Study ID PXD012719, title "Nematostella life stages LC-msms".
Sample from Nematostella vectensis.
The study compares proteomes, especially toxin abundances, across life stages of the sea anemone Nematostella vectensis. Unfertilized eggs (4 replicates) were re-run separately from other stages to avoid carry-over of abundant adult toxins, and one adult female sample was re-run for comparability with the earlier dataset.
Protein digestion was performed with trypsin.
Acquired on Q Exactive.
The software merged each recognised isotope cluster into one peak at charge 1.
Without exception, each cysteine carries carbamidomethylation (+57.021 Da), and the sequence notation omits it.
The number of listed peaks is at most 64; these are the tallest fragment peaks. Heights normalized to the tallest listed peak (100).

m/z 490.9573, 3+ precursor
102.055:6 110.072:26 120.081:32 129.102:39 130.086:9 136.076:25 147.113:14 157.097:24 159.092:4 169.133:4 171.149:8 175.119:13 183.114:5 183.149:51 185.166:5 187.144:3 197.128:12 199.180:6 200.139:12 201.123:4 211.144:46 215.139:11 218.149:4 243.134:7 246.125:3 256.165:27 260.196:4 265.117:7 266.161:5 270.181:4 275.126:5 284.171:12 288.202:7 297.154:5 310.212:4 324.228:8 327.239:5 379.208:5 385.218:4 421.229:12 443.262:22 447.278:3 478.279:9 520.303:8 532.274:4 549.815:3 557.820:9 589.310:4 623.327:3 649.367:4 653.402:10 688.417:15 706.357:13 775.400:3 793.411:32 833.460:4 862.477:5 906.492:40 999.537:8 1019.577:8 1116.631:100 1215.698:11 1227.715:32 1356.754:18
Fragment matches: 147.113 is y1 | 284.171 is y2 | 421.229 is y3 | 520.303 is y4 | 793.411 is y6 | 906.492 is y7 | 1019.577 is y8 | 1116.631 is y9 | 1215.698 is y10 | 157.097 is b2 | 256.165 is b3 | 130.086 is y1-17 | 266.161 is y2-18 | 775.400 is y6-18 | 549.815 is y9-18^2 | 649.367 is y11-17^2 | 129.102 is a2 | 169.133 is int VP-28 | 183.114 is int IS-18 | 183.149 is int PI-28 | 197.128 is int VP | 201.123 is int IS | 211.144 is int PI | 275.126 is int HH | 310.212 is int VPI | 324.228 is int PII | 110.072 is imm(H) | 159.092 is imm(W)
Call: VGVVPIISWVHHK [99%]
Mods: none; Calculated mass: 1469.8507 Da; Precursor error: -0.4 ppm; Bonds covered: 10 of 12; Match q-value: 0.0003; From protein: Glycoside hydrolase family 5 domain-containing protein (NEMVEDRAFT_v1g247291, A7STC8); Observed mass: 1469.850 Da